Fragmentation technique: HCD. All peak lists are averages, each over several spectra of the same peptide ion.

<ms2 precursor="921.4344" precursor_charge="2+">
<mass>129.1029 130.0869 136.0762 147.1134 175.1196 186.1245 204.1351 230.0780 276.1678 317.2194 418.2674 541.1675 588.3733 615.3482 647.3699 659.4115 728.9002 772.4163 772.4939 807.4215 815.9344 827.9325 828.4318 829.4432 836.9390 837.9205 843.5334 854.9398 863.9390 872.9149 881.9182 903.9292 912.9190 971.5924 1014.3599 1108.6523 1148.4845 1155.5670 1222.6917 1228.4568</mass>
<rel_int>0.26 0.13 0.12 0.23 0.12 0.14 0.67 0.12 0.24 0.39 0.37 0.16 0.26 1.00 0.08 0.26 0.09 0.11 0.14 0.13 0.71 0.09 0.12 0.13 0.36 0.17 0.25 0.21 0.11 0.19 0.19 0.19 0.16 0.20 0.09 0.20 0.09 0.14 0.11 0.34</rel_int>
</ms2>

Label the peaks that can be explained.
147.1134	y1 +K
204.1351	y2 +G
317.2194	y3 +L
418.2674	y4 +T
588.3733	y6 +GL
659.4115	y7 +A
772.4939	y8 +L
843.5334	y9 +A
971.5924	y10 +Q
1108.6523	y11 +H
1222.6917	y12 +N
647.3699	y13²⁺ +A
728.9002	y14²⁺ +Y
772.4163	y15²⁺ +S
129.1029	y1-H2O
130.0869	y1-NH3
186.1245	y2-H2O
912.9190	prec-NH3²⁺
136.0762	imm. Y

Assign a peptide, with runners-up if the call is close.
MS[+79.9663]SYANHQALAGLTLGK (prob. 90%); or MSS[+79.9663]YANHQALAGLTLGK (prob. 10%)

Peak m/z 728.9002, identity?
The ion y14²⁺ gives the peak at m/z 728.9002; it corresponds to the last 14 residues (YANHQALAGLTLGK), charge 2+.

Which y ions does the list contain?
y1, y2, y3, y4, y6, y7, y8, y9, y10, y11, y12, y13, y14 and y15.